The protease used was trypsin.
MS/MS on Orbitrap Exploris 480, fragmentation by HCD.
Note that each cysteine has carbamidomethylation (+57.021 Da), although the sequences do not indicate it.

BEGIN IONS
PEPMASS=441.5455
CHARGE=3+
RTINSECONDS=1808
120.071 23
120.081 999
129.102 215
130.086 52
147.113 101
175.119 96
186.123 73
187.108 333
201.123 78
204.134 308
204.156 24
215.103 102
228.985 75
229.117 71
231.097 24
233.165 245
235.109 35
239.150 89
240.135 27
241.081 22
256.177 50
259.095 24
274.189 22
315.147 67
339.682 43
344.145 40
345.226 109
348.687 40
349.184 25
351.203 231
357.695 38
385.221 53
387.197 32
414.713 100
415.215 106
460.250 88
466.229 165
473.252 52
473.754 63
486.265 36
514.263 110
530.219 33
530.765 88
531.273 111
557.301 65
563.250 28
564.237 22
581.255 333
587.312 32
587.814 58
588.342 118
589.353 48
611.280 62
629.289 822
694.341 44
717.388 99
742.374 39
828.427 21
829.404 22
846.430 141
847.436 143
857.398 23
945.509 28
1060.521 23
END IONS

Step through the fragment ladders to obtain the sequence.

Precursor at m/z 441.5455 and 3+, hence neutral mass 1321.615 Da.

The y ions, taken from the C-terminus, build up from water plus a proton (19.018):
y1 147.113: +128.095 = K
y2 204.134: +57.021 = G
y3 351.203: +147.069 = F
y4 466.229: +115.026 = D
y5 581.255: +115.026 = D
y6 694.341: +113.086 = L/I
Whole peptide (MH+) minus the last y ion: 628.28 = an open gap

b ions in order from the N-terminus, measured from a proton (1.007):
b2 256.177: +255.170 = a gap consistent with R + V
b3 385.221: +129.044 = E
b4 514.263: +129.042 = E
b5 629.289: +115.026 = D
b6 742.374: +113.085 = L/I
b7 857.398: +115.024 = D

Putting the steps together: [gap 255.170]EEDLDDFGK. This is not a full sequence. L stands for leucine or isoleucine, which have the same mass.

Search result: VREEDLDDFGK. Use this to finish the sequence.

The gap of 255.170 is VR, calculated 255.170.
The peptide's calculated mass is 1321.615 Da.

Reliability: 0.99
Identified fragments:
120.081  b2-NH3²⁺
629.289  b5
187.108  y2-NH3
581.255  y5
204.134  y2
351.203  y3
129.102  y1-H2O
466.229  y4
514.263  b4
147.113  y1
239.150  b2-NH3
201.123  int. DL-CO
186.123  y2-H2O
229.117  int. DL
315.147  b5²⁺
611.280  b5-H2O
385.221  b3
130.086  y1-NH3
256.177  b2
694.341  y6
344.145  int. DLD
742.374  b6
486.265  a4
530.219  int. REED
563.250  y5-H2O
231.097  int. EE-CO
259.095  int. EE
857.398  b7
829.404  a7
241.081  int. EE-H2O
564.237  y5-NH3